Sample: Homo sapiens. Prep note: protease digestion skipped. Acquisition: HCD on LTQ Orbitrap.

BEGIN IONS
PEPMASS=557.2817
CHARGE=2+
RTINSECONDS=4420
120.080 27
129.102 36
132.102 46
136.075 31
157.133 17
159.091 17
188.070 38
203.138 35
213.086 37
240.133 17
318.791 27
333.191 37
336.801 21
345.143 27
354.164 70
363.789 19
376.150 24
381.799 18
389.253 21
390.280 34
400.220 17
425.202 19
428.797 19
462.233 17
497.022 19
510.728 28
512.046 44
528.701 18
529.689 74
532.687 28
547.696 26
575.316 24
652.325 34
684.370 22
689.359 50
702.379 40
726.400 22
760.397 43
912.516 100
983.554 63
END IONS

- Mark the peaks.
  {"y2": 333.191, "y3": 462.233, "y4": 575.316, "y5": 689.359, "y6": 760.397, "b3": 354.164, "b4": 425.202, "b6": 652.325, "a2": 213.086, "Imm-W": 159.091}

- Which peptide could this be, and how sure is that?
  [Gln->pyro-Glu]-QELANLEKW, probability 0.99
Looks chimeric with: KLFPDTPLAL (2+), giving y1 132.102, y2 203.138, b3 389.253, b6 702.379, y7 726.400, b8 912.516, b9 983.554